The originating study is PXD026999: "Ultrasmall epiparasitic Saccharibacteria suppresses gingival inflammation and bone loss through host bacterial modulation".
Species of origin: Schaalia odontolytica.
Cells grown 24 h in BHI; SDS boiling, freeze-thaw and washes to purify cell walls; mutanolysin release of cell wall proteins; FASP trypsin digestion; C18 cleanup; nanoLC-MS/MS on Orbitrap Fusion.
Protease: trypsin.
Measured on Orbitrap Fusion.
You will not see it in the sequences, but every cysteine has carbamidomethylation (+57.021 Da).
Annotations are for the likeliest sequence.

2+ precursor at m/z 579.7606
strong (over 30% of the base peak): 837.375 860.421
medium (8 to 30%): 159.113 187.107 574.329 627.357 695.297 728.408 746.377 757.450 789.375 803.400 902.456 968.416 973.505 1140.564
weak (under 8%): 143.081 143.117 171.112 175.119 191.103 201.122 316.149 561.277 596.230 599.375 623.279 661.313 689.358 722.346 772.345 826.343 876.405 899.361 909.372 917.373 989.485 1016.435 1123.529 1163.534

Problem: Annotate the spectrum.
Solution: 837.375 -> b8; 968.416 -> b9; 191.103 -> y2; 1016.435 -> y9; 899.361 -> y8-H2O; 143.081 -> b2; 623.279 -> b6; 917.373 -> y8; 722.346 -> b7

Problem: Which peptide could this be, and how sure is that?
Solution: AAVEDHVDMTA, 99%